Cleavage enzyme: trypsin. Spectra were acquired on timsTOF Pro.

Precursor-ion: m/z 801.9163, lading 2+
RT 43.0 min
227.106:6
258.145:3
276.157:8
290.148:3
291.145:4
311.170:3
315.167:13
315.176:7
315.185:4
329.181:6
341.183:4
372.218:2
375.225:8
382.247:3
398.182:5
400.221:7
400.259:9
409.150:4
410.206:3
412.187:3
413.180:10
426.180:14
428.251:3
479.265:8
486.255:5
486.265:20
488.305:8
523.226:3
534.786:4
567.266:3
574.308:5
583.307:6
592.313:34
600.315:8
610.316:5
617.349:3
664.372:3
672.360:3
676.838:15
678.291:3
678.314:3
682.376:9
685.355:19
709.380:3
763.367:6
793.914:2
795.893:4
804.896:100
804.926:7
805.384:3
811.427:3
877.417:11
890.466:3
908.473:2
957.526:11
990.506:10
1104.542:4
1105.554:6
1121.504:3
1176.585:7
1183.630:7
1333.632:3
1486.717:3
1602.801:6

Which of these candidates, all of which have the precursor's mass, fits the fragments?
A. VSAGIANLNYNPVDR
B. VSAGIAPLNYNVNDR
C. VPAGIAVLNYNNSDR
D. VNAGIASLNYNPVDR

A; VSAGIANLNYNPVDR. Tally of matched b and y ions: 10 for A, 5 for B, 1 for C and 6 for D.

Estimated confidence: confident
Ion assignments: b3 258.145; y2 290.148; b4 315.167; a5 400.259; b5 428.251; y4 486.265; y5 600.315; b8-17 709.380; y6 763.367; y7 877.417; y8 990.506; y9 1104.542; y9 iso1 1105.554; y14-17 1486.717